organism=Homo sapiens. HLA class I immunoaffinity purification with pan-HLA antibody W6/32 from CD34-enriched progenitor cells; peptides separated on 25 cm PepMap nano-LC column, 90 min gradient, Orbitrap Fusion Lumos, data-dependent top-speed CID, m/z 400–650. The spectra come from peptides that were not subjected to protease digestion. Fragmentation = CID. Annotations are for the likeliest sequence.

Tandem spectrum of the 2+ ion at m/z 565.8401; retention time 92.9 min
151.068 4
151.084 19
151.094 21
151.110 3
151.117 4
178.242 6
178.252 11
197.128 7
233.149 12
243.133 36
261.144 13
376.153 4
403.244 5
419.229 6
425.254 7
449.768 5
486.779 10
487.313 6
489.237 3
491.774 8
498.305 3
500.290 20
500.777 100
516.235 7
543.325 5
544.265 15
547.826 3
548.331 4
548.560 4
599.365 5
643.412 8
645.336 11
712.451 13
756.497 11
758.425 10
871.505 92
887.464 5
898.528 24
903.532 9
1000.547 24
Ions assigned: y2 +TL at 233.149, y3 +W at 419.229, b3 +RVF at 403.244, b5 +PV at 599.365, b6 +L at 712.451, b7 +W at 898.528, b7 2+ at 449.768, b8-NH3 2+ at 491.774
Best candidate: RVFPVLWTL
Confidence: high
Alternative assignments: none
Elemental formula: C57H87N13O11
Error: +0.7 ppm
Bond coverage: 4 of 8
Observed mass: 1129.666 Da